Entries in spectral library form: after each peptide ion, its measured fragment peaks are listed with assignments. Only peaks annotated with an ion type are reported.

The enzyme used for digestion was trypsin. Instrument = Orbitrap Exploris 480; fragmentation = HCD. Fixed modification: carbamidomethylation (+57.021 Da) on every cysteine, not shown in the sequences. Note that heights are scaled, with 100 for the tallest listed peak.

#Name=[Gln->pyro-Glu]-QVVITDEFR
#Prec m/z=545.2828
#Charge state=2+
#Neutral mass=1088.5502
             peak_mz    RelativeIntensity                  Ion
             101.071                    6               imm. Q
             102.055                    6               imm. E
             120.081                   65               imm. F
             175.119                   14                  y_1
             183.113                   14                  a_2
             282.181                    6                  a_3
             310.177                   14                  b_3
             322.189                   11                  y_2
             451.230                   11                  y_3
             566.255                   23                  y_4
             667.304                  100                  y_5
             780.388                   36                  y_6
//
Chance of being right: 99%

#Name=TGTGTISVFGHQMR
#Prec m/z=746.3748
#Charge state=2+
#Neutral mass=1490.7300
             peak_mz    RelativeIntensity                  Ion
             159.076                    9                  b_2
             175.119                   13                  y_1
             299.136                    8              b_4-H2O
             400.181                   20              b_5-H2O
             434.218                    8                  y_3
             513.268                   17              b_6-H2O
             571.277                   10                  y_4
             600.295                   10              b_7-H2O
             616.814                   11               y_11++
             628.298                   30                  y_5
             667.336                   11               y_12++
             737.366                   27              p-H2O++
             775.366                   57                  y_6
             874.436                   24                  y_7
             961.468                  100                  y_8
            1074.553                   31                  y_9
            1175.595                   10                 y_10
            1232.617                   12                 y_11
//
Chance of being right: 99%

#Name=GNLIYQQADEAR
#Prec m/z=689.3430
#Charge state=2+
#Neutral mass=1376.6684
             peak_mz    RelativeIntensity                  Ion
             136.076                   17               imm. Y
             172.072                   50                  b_2
             175.119                   12                  y_1
             257.160                   14                  a_3
             285.156                   69                  b_3
             398.240                    9                  b_4
             561.261                   13                  y_5
             800.360                    8              y_7-NH3
             817.374                   31                  y_7
             980.443                  100                  y_8
            1093.527                   25                  y_9
//
Chance of being right: 99%

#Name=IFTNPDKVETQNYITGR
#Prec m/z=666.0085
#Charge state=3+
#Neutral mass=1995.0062
             peak_mz    RelativeIntensity                  Ion
             101.071                   22               imm. Q
             102.055                   18               imm. E
             120.081                  100               imm. F
             136.076                   49               imm. Y
             175.119                   29                  y_1
             233.165                   96                  a_2
             261.159                   47                  b_2
             333.188                   29                  y_3
             341.181                   21              int PDK
             446.274                   34                  y_4
             609.333                   30                  y_5
             723.377                   44                  y_6
             760.889                   86               y_13++
             851.437                   23                  y_7
             868.434                   64               y_15++
             941.969                   24               y_16++
             952.485                   28                  y_8
            1081.525                   37                  y_9
            1180.588                   21                 y_10
//
Chance of being right: 99%

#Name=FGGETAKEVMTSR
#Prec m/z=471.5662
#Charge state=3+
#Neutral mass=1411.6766
             peak_mz    RelativeIntensity                  Ion
             102.055                    7               imm. E
             104.053                    7               imm. M
             120.081                  100               imm. F
             145.097                   15            int TA-CO
             173.092                   12               int TA
             175.119                   12                  y_1
             177.102                    7                  a_2
             200.139                    4               int AK
             205.097                    7                  b_2
             244.093                    4              int GGE
             363.201                    6                  y_3
             425.727                    3                y_7++
             494.239                   10                  y_4
             511.769                    6                y_9++
             576.292                    3               y_10++
             593.306                   10                  y_5
             604.800                   13               y_11++
             624.305                    7           y_12-H2O++
             633.311                   47               y_12++
             722.350                   16                  y_6
             850.446                    8                  y_7
             921.480                    5                  y_8
//
Chance of being right: 99%